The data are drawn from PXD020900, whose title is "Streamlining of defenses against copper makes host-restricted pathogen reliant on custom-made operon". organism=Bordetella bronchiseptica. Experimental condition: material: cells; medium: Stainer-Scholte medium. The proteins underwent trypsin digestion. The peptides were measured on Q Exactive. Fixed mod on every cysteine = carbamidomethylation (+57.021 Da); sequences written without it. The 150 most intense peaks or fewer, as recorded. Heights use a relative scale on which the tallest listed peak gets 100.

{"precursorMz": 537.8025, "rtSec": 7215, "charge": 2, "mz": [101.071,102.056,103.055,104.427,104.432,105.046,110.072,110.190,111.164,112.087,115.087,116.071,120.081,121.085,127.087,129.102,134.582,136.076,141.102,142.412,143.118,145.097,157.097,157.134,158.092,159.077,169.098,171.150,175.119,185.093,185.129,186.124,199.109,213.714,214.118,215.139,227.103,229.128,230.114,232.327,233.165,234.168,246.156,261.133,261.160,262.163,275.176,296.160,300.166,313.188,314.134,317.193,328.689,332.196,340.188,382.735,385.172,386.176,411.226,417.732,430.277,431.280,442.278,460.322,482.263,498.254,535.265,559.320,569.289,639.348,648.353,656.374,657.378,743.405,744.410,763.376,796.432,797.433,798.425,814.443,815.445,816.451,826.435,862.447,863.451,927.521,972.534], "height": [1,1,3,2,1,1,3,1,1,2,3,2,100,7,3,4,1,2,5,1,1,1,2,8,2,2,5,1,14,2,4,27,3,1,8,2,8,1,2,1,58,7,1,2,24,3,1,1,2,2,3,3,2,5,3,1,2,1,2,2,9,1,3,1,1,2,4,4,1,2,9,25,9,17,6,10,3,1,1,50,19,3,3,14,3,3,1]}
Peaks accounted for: y1 175.119 | y2 246.156 | y3 317.193 | y4 430.277 | y5 559.320 | y6 656.374 | y6^2+ 328.689 | y7 743.405 | y8 814.443 | y9 927.521 | b2 261.160 | b3 332.196 | y1-17 158.092 | y2-17 229.128 | y3-17 300.166 | y6-17 639.348 | y8-18 796.432 | a2 233.165 | int. SP-28 157.097 | int. LA-28 157.134 | int. AS 159.077 | int. SP 185.093 | int. LA 185.129 | int. PE-28 199.109 | int. PE 227.103 | int. SPE 314.134 | int. PEI 340.188 | int. ASPE 385.172 | int. PEIA 411.226 | int. PEIAA 482.263 | imm. E 102.056 | imm. R-17 112.087 | imm. F 120.081 | imm. F iso1 121.085 | a2 iso1 234.168 | b2 iso1 262.163 | y4 iso1 431.280 | y6 iso1 657.378 | y7 iso1 744.410 | y8-18 iso1 797.433 | y8 iso1 815.445 | y8 iso2 816.451
Proposed peptides:
- FLASPEIAAR	99%
Molecular formula: C49H79N13O14
Calculated mass: 1073.5869 Da
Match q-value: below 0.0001
Source protein: sn-glycerol-3-phosphate-binding periplasmic protein UgpB (L490_2727, A0ABR4RK66)
Organism: Bordetella bronchiseptica
Residues the ladder does not order: none